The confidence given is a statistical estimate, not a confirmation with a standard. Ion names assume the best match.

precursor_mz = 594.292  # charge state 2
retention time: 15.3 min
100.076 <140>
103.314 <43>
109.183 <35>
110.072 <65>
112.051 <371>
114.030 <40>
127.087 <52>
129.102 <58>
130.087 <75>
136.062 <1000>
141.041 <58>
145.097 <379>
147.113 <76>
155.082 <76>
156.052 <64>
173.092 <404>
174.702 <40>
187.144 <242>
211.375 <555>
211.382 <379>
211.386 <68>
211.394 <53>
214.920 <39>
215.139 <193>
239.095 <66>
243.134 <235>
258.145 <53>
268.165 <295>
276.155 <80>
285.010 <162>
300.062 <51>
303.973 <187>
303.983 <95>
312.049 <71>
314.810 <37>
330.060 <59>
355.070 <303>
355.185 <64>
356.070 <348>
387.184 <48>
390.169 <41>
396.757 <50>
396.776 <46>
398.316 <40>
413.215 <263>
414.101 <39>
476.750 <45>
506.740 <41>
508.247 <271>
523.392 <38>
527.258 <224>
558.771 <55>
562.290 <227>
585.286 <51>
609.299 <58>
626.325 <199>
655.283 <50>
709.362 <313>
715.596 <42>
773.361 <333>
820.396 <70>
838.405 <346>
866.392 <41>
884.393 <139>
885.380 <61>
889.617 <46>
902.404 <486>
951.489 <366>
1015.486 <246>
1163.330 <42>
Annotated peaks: 110.072 [imm. H] | 129.102 [y1-H2O] | 130.087 [y1-NH3] | 145.097 [a2] | 147.113 [y1] | 155.082 [b2-H2O] | 173.092 [b2] | 258.145 [y2-H2O] | 268.165 [b3-H2O] | 276.155 [y2] | 355.185 [y6-CH4SO²⁺] | 387.184 [y6²⁺] | 390.169 [int(LEM(+15.99))] | 413.215 [y3] | 508.247 [y8²⁺] | 527.258 [y4] | 558.771 [y9²⁺] | 562.290 [prec-CH4SO²⁺] | 585.286 [prec-H2O²⁺] | 609.299 [y5-NH3] | 626.325 [y5] | 709.362 [y6-CH4SO] | 773.361 [y6] | 838.405 [y7-CH4SO] | 884.393 [y7-H2O] | 885.380 [y7-NH3] | 902.404 [y7] | 951.489 [y8-CH4SO] | 1015.486 [y8]
Best candidate: ATLEM(+15.99)VNHEK, probability 99%
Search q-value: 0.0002; Protein's organism: Mus musculus; Stretches of unproven order: none

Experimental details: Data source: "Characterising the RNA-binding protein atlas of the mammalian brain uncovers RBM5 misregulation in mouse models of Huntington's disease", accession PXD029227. The sample was sourced from Mus musculus. Conditions of this sample: material: brain hemisphere dissociated cells; genotype: wild type (R6/2 littermate); treatment: not cross-linked; extract: oligo(dT) pull-down of RNA-bound peptides; method: Q Exactive HF, C18 nanoLC, DDA. Proteins were cut into peptides with trypsin. Fragmentation method: HCD.